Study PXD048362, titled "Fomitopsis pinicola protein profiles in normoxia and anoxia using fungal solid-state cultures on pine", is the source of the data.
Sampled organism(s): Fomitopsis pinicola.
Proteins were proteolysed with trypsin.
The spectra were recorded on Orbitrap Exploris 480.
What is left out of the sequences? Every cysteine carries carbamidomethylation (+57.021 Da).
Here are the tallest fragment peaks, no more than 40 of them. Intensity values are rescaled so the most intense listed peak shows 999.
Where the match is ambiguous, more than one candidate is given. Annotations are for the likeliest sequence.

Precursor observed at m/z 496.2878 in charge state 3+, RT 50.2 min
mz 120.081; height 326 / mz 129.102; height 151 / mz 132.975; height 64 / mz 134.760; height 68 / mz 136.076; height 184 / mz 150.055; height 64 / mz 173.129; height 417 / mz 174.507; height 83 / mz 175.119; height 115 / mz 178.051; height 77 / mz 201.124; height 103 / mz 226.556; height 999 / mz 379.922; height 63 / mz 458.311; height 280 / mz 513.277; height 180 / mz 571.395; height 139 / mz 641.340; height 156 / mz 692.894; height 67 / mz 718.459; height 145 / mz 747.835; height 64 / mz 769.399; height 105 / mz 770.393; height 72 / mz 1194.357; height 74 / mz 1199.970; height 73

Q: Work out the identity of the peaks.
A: [(175.119, "y1 +R"), (458.311, "y4 +LVA"), (571.395, "y5 +I"), (718.459, "y6 +F"), (513.277, "b5"), (641.340, "b6 +Q"), (769.399, "b7 +Q"), (120.081, "b2-NH3++")]

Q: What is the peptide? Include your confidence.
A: VRDAAQQFILVAR 0.99

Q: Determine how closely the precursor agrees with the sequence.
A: The deviation from the calculated m/z of 496.2878 is 0.0 ppm.

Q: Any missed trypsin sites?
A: The number of missed sites is 1: after R2.